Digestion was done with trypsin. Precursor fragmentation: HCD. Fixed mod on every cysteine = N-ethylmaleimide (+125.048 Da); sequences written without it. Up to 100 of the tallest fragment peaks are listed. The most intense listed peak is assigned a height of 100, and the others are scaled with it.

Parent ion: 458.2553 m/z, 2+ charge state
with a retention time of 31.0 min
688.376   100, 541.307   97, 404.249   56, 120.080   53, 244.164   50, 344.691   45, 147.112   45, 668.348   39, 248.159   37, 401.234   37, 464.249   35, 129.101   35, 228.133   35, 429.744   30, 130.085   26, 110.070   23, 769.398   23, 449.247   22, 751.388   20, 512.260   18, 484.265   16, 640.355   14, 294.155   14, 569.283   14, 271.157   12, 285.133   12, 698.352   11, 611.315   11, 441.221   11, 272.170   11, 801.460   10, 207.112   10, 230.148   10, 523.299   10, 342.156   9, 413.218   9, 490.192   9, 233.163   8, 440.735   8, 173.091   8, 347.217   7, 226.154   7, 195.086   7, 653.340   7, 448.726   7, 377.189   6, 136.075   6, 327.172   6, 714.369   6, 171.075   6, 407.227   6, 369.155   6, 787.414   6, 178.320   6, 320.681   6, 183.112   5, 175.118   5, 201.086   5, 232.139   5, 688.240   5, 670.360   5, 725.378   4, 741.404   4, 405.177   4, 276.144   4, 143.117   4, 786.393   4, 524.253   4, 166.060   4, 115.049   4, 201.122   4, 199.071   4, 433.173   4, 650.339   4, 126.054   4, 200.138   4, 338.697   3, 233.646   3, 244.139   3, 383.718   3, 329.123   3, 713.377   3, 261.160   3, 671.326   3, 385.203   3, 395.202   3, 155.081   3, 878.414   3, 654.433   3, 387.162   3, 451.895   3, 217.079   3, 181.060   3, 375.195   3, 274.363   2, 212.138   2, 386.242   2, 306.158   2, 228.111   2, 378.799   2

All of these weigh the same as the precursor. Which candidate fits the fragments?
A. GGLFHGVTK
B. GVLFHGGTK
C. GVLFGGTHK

Best fit: A
Matched b and y ions by option: 17 for A, 6 for B and 4 for C.

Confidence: near certain
Explained peaks: y6 (688.38), y5 (541.31), y4 (404.25), F immonium (120.08), y6++ (344.69), y1 (147.11), b7 (668.35), y2 (248.16), y7++ (401.23), y1-H2O (129.10), b3 (228.13), y8++ (429.74), y1-NH3 (130.09), H immonium (110.07), b8 (769.40), prec-H2O++ (449.25), b8-H2O (751.39), b5 (512.26), a5 (484.27), a7 (640.36), internal-HGV (294.16), b6 (569.28), y5++ (271.16), internal-FH (285.13), internal-FHGV (441.22), y7 (801.46), y2-H2O (230.15), y5-H2O (523.30), internal-FHG (342.16), internal-LF-CO (233.16), internal-HG (195.09), internal-VT-H2O (183.11), y6-H2O (670.36), a8 (741.40), b2 (115.05), internal-VT (201.12), b7-H2O (650.34), a3 (200.14), internal-LF (261.16), b8++ (385.20), internal-HGVT (395.20), y4-H2O (386.24)